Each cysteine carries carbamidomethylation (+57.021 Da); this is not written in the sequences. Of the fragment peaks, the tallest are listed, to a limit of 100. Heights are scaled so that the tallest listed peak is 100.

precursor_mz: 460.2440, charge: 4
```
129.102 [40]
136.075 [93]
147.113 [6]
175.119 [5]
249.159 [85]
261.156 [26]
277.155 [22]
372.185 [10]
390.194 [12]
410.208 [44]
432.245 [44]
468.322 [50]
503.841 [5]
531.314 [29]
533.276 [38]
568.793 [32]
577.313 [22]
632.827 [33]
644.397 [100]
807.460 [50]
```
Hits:
- YRDRIDVFAQALEGGK (low)
- YRDRLDVFAQALEGGK (low)
Fragment assignments for the leading candidate: immonium Y 136.075; b6(2+) 410.208; y1-18 129.102; b8(2+) 533.276; b10(2+) 632.827; b9(2+) 568.793; y3 261.156; y4 390.194; y4-18 372.185; y1 147.113

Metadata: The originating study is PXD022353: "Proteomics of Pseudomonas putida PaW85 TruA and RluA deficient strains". Source species: Pseudomonas putida KT2440. Experimental condition: strain: PaW85 (KT2440 isogenic); material: whole cells; genotype: wild type; medium: M9 glucose + casamino acids; time: mid-log phase. Cleaved with trypsin. Acquisition instrument: LTQ Orbitrap XL.